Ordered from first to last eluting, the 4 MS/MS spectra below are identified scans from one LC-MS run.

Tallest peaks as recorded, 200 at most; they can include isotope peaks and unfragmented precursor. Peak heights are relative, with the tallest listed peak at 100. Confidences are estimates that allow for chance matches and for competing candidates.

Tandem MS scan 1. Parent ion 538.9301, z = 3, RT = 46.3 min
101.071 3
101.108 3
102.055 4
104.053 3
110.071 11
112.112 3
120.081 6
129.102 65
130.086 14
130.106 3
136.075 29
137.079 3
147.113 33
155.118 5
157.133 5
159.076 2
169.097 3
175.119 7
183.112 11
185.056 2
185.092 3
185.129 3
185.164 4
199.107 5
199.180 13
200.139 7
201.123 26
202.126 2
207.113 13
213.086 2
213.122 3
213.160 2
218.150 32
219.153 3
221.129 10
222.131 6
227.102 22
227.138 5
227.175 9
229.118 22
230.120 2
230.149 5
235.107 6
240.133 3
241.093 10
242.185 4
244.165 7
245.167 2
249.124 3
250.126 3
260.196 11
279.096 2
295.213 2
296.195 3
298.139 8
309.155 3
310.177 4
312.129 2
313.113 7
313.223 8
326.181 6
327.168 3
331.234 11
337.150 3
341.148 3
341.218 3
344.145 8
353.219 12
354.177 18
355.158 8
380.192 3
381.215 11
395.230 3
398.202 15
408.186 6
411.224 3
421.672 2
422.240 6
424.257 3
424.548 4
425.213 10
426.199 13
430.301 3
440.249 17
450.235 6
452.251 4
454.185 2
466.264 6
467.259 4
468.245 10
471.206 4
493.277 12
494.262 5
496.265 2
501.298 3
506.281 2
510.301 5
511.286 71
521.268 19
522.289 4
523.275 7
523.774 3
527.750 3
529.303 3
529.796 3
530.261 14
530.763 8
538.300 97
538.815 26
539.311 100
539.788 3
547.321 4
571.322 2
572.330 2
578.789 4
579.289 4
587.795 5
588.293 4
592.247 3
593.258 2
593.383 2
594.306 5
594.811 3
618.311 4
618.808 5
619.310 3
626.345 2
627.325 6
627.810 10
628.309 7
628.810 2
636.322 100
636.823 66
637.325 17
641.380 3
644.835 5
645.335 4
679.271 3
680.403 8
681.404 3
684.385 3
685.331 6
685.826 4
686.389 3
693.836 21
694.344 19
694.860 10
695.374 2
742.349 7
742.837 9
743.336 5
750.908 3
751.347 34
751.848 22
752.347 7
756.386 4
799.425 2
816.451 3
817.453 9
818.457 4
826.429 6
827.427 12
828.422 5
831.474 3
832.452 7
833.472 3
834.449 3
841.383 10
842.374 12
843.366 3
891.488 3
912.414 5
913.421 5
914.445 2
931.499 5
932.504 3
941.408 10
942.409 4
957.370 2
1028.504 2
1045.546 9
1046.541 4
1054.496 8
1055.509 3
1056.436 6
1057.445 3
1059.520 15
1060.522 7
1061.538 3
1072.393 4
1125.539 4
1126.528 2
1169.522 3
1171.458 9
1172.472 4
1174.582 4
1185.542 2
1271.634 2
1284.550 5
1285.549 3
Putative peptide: IDDPENNHSYVIAK (0.99)
Chemical formula: C70H107N19O25
Explained intensity: 40%
Labelled peaks:
mz,ion
147.11,y1
218.15,y2
331.23,y3
430.30,y4
680.40,y6
817.45,y7
931.50,y8
1045.55,y9
523.28,y9^2+
1174.58,y10
587.80,y10^2+
1271.63,y11
636.32,y11^2+
424.55,y11^3+
693.84,y12^2+
751.35,y13^2+
229.12,b2
344.15,b3
1284.55,b11
129.10,y1-H2O
130.09,y1-NH3
200.14,y2-H2O
313.22,y3-H2O
578.79,y10-H2O^2+
627.81,y11-NH3^2+
742.35,y13-H2O^2+
742.84,y13-NH3^2+
201.12,a2
592.25,int(PENNH)
101.11,imm(K)
102.06,imm(E)
110.07,imm(H)
136.08,imm(Y)
130.11,y1-H2O isotope
137.08,imm(Y) isotope
202.13,a2 isotope
219.15,y2 isotope
230.12,b2 isotope
523.77,y9^2+ isotope
579.29,y10-H2O^2+ isotope
588.29,y10^2+ isotope
628.31,y11-NH3^2+ isotope
628.81,y11-NH3^2+ 2nd isotope
636.82,y11^2+ isotope
637.33,y11^2+ 2nd isotope
681.40,y6 isotope
694.34,y12^2+ isotope
743.34,y13-NH3^2+ isotope
751.85,y13^2+ isotope
752.35,y13^2+ 2nd isotope
818.46,y7 isotope
932.50,y8 isotope
1046.54,y9 isotope
1285.55,b11 isotope

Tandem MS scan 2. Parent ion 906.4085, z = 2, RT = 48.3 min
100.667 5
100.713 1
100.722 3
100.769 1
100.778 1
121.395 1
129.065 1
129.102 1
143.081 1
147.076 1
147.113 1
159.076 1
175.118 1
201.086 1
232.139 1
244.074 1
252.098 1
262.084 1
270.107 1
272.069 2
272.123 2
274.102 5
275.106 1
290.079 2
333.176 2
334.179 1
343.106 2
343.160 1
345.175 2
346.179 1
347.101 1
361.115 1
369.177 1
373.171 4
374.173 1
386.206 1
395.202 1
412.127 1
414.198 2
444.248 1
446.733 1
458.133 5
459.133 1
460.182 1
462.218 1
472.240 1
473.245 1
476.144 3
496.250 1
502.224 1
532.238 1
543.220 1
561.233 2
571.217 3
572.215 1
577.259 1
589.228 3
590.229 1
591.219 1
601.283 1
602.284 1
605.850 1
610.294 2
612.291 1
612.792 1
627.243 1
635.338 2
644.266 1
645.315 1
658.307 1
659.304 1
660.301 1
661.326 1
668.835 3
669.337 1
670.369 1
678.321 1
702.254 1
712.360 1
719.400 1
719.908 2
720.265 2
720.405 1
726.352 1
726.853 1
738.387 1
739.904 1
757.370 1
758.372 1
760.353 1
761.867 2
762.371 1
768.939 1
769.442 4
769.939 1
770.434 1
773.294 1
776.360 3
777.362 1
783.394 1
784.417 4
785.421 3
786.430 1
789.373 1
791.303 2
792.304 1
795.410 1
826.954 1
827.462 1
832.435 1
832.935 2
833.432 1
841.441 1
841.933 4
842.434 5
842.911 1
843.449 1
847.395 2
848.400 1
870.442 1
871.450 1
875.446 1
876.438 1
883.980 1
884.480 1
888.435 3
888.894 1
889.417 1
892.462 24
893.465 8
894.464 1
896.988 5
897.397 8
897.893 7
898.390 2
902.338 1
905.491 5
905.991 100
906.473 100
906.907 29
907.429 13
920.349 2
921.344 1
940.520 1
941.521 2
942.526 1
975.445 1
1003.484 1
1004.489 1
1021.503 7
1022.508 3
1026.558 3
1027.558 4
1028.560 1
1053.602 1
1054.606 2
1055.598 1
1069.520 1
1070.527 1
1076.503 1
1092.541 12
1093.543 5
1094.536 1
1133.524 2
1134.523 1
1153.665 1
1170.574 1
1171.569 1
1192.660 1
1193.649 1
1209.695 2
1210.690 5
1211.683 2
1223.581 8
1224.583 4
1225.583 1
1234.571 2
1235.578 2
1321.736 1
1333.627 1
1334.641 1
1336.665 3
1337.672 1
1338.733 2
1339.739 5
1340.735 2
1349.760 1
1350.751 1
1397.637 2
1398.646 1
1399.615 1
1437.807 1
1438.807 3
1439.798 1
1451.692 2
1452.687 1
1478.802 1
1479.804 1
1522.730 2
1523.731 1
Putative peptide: EC(+57.02)ADLMAEPGKNTYGR (0.99)
Chemical formula: C74H118N22O27S2
Explained intensity: 27%
Labelled peaks:
mz,ion
175.12,y1
232.14,y2
395.20,y3
496.25,y4
610.29,y5
738.39,y6
795.41,y7
892.46,y8
446.73,y8^2+
1021.50,y9
1092.54,y10
1223.58,y11
612.29,y11^2+
1336.67,y12
668.84,y12^2+
1451.69,y13
726.35,y13^2+
1522.73,y14
761.87,y14^2+
290.08,b2
361.12,b3
476.14,b4
589.23,b5
720.27,b6
791.30,b7
920.35,b8
1003.48,y9-H2O
272.07,b2-H2O
343.11,b3-H2O
458.13,b4-H2O
571.22,b5-H2O
702.25,b6-H2O
773.29,b7-H2O
902.34,b8-H2O
262.08,a2
561.23,a5
897.40,precursor-H2O^2+
201.09,int(AE)
347.10,int(C(+57.02)AD)
460.18,int(C(+57.02)ADL)
661.33,int(PGKNTY)
459.13,b4-H2O isotope
572.22,b5-H2O isotope
590.23,b5 isotope
612.79,y11^2+ isotope
669.34,y12^2+ isotope
726.85,y13^2+ isotope
762.37,y14^2+ isotope
792.30,b7 isotope
893.47,y8 isotope
894.46,y8 2nd isotope
897.89,precursor-H2O^2+ isotope
898.39,precursor-H2O^2+ 2nd isotope
921.34,b8 isotope
1004.49,y9-H2O isotope
1022.51,y9 isotope
1093.54,y10 isotope
1224.58,y11 isotope
1225.58,y11 2nd isotope
1337.67,y12 isotope
1452.69,y13 isotope
1523.73,y14 isotope
Likely interfering peptide: TGDVVEGVIRPPKEGEK (2+, m/z 905.49): y1 147.11, b2 159.08, b3 274.10, y3 333.18, b4 373.17, y4 462.22, b5 472.24, b6 601.28, b7 658.31, b8 757.37, y7 784.42, y8 940.52, b10 1026.56, y9 1053.60, y11 1209.70, y12 1338.73, y13 1437.81

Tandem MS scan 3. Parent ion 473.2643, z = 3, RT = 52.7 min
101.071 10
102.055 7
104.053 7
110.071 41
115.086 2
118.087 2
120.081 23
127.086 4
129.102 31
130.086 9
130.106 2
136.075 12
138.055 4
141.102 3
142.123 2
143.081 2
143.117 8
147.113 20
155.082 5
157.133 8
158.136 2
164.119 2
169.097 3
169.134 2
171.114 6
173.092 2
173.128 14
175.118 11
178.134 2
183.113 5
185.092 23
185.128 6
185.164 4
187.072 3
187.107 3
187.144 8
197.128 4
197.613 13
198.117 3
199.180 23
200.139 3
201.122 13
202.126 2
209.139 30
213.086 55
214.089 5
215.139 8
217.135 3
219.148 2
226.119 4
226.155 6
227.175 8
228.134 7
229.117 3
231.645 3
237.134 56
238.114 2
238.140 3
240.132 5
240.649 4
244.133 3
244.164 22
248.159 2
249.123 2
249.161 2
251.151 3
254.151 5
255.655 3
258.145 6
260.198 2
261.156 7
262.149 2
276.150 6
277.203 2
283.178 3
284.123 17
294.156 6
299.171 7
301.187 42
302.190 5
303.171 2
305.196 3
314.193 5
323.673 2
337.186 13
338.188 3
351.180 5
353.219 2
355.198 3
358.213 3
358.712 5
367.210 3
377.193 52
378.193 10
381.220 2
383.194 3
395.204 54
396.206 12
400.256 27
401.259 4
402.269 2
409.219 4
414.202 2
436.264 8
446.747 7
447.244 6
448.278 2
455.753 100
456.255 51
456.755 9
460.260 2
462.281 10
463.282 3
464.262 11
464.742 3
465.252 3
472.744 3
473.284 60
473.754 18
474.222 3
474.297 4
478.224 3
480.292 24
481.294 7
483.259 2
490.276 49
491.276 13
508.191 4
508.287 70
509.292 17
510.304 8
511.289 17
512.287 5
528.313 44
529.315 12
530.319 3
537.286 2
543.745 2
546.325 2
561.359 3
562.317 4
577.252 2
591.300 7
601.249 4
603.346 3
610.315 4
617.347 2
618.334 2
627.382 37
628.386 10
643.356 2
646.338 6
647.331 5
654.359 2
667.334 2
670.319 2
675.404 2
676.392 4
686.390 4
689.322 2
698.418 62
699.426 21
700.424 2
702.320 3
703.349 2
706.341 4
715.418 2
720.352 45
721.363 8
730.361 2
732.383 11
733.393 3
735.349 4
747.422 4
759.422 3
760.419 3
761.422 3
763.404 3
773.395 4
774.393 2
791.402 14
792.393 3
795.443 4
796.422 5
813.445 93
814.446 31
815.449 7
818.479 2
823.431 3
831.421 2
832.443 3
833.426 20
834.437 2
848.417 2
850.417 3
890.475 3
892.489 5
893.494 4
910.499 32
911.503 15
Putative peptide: HVGTIPDAVQVGPK (0.99)
Chemical formula: C63H104N18O19
Explained intensity: 68%
Labelled peaks:
mz,ion
147.11,y1
244.16,y2
301.19,y3
400.26,y4
528.31,y5
627.38,y6
314.19,y6^2+
698.42,y7
813.45,y8
910.50,y9
455.75,y9^2+
237.13,b2
294.16,b3
395.20,b4
508.29,b5
303.17,b6^2+
791.40,b8
890.48,b9
129.10,y1-H2O
130.09,y1-NH3
226.16,y2-H2O
283.18,y3-H2O
511.29,y5-NH3
796.42,y8-NH3
892.49,y9-H2O
446.75,y9-H2O^2+
377.19,b4-H2O
490.28,b5-H2O
773.40,b8-H2O
209.14,a2
367.21,a4
480.29,a5
763.40,a8
127.09,int(GP-CO)
143.12,int(AV-CO)
155.08,int(GP)
171.11,int(AV)
185.09,int(PD-CO)
187.07,int(DA)
187.14,int(TI-CO)
197.13,int(TI-H2O)
200.14,int(VQ-CO)
213.09,int(PD)
215.14,int(TI)
228.13,int(VQ)
240.13,int(VGT-H2O)
254.15,int(VGP)
258.15,int(VGT)
284.12,int(PDA)
299.17,int(AVQ)
383.19,int(PDAV)
610.32,int(PDAVQV)
101.07,imm(Q)
110.07,imm(H)
130.11,y1-H2O isotope
214.09,int(PD) isotope
238.14,b2 isotope
302.19,y3 isotope
378.19,b4-H2O isotope
396.21,b4 isotope
401.26,y4 isotope
456.26,y9^2+ isotope
456.76,y9^2+ 2nd isotope
481.29,a5 isotope
491.28,b5-H2O isotope
509.29,b5 isotope
512.29,y5-NH3 isotope
529.32,y5 isotope
530.32,y5 2nd isotope
628.39,y6 isotope
699.43,y7 isotope
700.42,y7 2nd isotope
774.39,b8-H2O isotope
814.45,y8 isotope
815.45,y8 2nd isotope
893.49,y9-H2O isotope
911.50,y9 isotope

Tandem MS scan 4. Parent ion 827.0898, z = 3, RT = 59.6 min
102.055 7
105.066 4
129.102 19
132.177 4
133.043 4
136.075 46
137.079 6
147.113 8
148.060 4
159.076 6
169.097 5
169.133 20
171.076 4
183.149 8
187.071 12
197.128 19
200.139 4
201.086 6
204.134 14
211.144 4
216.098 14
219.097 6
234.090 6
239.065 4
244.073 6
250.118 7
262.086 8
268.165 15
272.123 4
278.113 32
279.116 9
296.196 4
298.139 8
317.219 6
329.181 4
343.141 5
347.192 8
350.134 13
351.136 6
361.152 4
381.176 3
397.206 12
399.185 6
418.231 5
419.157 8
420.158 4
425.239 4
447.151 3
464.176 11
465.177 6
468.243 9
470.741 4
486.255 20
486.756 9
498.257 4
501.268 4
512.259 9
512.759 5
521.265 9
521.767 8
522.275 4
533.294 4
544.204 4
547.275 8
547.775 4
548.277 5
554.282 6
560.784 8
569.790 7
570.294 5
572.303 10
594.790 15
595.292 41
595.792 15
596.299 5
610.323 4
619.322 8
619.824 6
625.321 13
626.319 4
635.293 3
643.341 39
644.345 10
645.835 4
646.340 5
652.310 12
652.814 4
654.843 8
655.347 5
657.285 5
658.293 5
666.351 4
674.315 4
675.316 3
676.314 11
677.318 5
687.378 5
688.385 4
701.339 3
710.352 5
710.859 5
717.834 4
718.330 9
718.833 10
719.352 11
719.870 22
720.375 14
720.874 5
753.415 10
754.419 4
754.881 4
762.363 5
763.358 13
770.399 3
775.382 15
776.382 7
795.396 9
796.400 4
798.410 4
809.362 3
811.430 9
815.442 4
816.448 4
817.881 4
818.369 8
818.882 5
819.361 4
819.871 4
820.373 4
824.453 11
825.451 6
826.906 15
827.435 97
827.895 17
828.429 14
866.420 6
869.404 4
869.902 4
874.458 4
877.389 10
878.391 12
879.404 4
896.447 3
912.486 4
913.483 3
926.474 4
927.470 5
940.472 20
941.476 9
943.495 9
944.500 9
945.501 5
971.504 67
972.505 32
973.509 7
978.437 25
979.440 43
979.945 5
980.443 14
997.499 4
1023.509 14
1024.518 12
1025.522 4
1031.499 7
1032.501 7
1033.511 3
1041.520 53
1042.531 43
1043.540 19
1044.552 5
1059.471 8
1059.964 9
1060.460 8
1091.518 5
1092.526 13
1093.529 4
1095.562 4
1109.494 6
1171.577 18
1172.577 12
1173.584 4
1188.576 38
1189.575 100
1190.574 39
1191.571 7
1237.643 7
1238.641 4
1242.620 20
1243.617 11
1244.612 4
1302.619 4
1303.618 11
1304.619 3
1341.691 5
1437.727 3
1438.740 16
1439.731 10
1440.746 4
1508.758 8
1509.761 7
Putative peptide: KATEAAAPAETPVAEAPVVEEAKAE (0.99)
Chemical formula: C107H175N27O40
Explained intensity: 41%
From protein: Large ribosomal subunit protein bL17 (rplQ, A0A415N3D0)
Organism: Bacteroides intestinalis
Labelled peaks:
mz,ion
148.06,y1
219.10,y2
347.19,y3
418.23,y4
547.28,y5
676.31,y6
775.38,y7
874.46,y8
971.50,y9
486.26,y9^2+
1171.58,y11
1242.62,y12
1341.69,y13
1438.74,y14
719.87,y14^2+
770.40,y15^2+
200.14,b2
501.27,b5
572.30,b6
643.34,b7
811.43,b9
940.47,b10
470.74,b10^2+
1041.52,b11
521.27,b11^2+
569.79,b12^2+
1237.64,b13
619.32,b13^2+
654.84,b14^2+
1437.73,b15
1508.76,b16
754.88,b16^2+
201.09,y2-H2O
329.18,y3-H2O
1023.51,b11-H2O
512.26,b11-H2O^2+
560.78,b12-H2O^2+
610.32,b13-H2O^2+
645.84,b14-H2O^2+
710.35,b15-H2O^2+
268.17,int(PVA)
272.12,int(EAA)
296.20,int(PVV)
298.14,int(PAE)
397.21,int(PVAE)
399.19,int(PAET)
425.24,int(PVVE)
468.24,int(PVAEA)
554.28,int(PVVEE)
625.32,int(PVVEEA)
102.06,imm(E)
486.76,y9^2+ isotope
512.76,b11-H2O^2+ isotope
521.77,b11^2+ isotope
548.28,y5 isotope
570.29,b12^2+ isotope
619.82,b13^2+ isotope
626.32,int(PVVEEA) isotope
644.35,b7 isotope
646.34,b14-H2O^2+ isotope
655.35,b14^2+ isotope
677.32,y6 isotope
710.86,b15-H2O^2+ isotope
720.38,y14^2+ isotope
720.87,y14^2+ 2nd isotope
776.38,y7 isotope
941.48,b10 isotope
972.51,y9 isotope
973.51,y9 2nd isotope
1024.52,b11-H2O isotope
1025.52,b11-H2O 2nd isotope
1042.53,b11 isotope
1043.54,b11 2nd isotope
1044.55,b11 3rd isotope
1172.58,y11 isotope
1173.58,y11 2nd isotope
1238.64,b13 isotope
1243.62,y12 isotope
1244.61,y12 2nd isotope
1509.76,b16 isotope
Likely interfering peptide: GEYNPITDNDSELGK (2+, m/z 826.37): y1 147.11, b2 187.07, y2 204.13, y3 317.22, b3 350.13, b4 464.18, y5 533.29, b6 674.32, y7 762.36, y8 877.39, y9 978.44, y10 1091.52, y11 1188.58, y12 1302.62

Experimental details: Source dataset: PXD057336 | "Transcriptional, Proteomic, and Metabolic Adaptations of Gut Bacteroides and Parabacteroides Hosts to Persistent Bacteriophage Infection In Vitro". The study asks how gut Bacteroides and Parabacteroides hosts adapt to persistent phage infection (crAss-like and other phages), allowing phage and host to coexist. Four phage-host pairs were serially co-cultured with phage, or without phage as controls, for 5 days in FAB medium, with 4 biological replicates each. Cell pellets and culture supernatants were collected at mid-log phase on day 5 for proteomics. The protease used was trypsin. For these measurements the instrument was Orbitrap Exploris 480 and fragmentation was done by HCD.